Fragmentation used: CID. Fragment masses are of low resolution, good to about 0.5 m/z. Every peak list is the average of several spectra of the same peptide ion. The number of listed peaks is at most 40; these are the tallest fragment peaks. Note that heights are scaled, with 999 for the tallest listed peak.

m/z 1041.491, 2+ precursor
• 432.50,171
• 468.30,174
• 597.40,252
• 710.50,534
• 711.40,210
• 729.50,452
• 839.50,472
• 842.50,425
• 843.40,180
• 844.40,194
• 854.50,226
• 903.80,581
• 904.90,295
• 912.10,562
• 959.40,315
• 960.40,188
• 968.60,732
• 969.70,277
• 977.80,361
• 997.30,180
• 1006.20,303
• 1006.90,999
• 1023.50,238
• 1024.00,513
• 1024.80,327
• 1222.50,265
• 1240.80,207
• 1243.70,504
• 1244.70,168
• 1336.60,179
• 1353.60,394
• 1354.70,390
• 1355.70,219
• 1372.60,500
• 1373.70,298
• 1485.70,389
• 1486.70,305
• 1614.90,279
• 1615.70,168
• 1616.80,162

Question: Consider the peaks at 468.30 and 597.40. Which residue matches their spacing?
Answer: Spacing 129.10 -> glutamate (E), residue mass 129.04.

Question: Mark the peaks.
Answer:
y4	432.50
y6	729.50
y7	842.50
y11	1243.70
y12	1372.60
y13	1485.70
y14	1614.90
y16^2+	912.10
b5	468.30
b6	597.40
b7	710.50
b8	839.50
b12	1240.80
b13	1353.60
b16^2+	854.50
b18^2+	968.60
b10-NH3	1023.50
b12-H2O	1222.50
b13-NH3	1336.60
b7 isotope	711.40
y7 isotope	843.40
y11 isotope	1244.70
b13 isotope	1354.70
y12 isotope	1373.70
y13 isotope	1486.70

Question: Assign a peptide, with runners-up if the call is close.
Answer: MGAHAEIESNTVIC(+57.02)HGVEK
Assignment confidence: firm
Competing matches: none close

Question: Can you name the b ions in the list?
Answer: b5, b6, b7, b8, b12, b13, b16 and b18.

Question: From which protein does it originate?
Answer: UDP-N-acetylglucosamine 1-carboxyvinyltransferase (murA, P0A749), residues 341 to 359.

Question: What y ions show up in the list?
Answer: y4, y6, y7, y11, y12, y13, y14 and y16.

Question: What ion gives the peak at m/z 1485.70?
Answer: Peak at m/z 1485.70, assigned y13: the last 13 residues (IESNTVICHGVEK), charge 1+.